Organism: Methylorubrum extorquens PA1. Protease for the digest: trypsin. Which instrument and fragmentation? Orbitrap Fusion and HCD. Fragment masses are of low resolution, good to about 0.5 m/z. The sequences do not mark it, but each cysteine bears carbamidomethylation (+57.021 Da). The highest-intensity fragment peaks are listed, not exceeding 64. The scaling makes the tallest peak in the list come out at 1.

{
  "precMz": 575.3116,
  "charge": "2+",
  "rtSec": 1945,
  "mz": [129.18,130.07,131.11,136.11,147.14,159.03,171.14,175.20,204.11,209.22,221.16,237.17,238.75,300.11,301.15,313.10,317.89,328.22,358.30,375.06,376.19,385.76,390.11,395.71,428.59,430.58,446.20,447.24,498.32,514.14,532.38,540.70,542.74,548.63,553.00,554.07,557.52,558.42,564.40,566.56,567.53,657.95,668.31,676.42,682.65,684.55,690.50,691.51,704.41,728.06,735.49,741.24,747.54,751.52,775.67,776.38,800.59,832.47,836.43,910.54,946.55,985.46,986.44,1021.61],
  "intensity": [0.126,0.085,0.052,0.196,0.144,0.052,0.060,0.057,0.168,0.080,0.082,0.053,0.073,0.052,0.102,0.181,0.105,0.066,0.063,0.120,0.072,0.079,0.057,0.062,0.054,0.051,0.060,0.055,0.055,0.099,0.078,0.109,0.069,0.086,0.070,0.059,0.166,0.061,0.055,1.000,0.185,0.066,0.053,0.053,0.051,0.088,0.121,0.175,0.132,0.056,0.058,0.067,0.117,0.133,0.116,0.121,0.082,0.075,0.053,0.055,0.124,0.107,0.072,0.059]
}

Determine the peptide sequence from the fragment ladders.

Neutral precursor mass: 1148.609 Da, from m/z 575.3116 at charge 2+.

The y ions, taken from the C-terminus, build up from water plus a proton (19.018):
y1 147.14: +128.12 = K/Q
y2 204.11: +56.97 = G
y4 375.06: +170.95 = a mass that would fit G + N
y5 446.20: +71.14 = A
y7 690.50: +244.30 = a mass that would fit D + E, or F + P, or L/I + M, or M(+15.99) + P
Remainder from the last y ion to MH+: 459.12 = unidentified residues

b ions, from the N-terminus, starting at a proton (1.007):
b 313.10: +312.09 = a mass that would fit R + R
b 557.52: +244.42 = a mass that would fit D + E, or F + P, or L/I + M, or M(+15.99) + P
b 704.41: +146.89 = F
b 775.67: +71.26 = A
b 832.47: +56.80 = G
b 946.55: +114.08 = N
Whole peptide (MH+, less water) minus the last b ion: 185.06 = a mass that would fit A + N, or G + K/Q

b 313.10 plus y 690.50 differs from the neutral mass plus two protons by 147.02 = F
b 557.52 plus y 690.50 differs from the neutral mass plus two protons by 97.40 = P

Partial sequence: [gap 312.09]FPFAGNG(K/Q).

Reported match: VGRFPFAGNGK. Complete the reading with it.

- VGR: calculated 312.191, observed 312.09
Total: 1148.609 Da calculated, 1148.609 Da from the precursor.

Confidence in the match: firm, 99%
Annotation: 129.18 -> a2 or y1-H2O, 147.14 -> y1, 204.11 -> y2, 300.11 -> y3-H2O, 301.15 -> y3-NH3, 313.10 -> b3, 358.30 -> y4-NH3, 375.06 -> y4, 446.20 -> y5, 557.52 -> b5, 558.42 -> b5+i, 566.56 -> precursor-H2O^2, 676.42 -> a6, 690.50 -> y7, 704.41 -> b6, 775.67 -> b7, 832.47 -> b8, 946.55 -> b9, 985.46 -> b10-H2O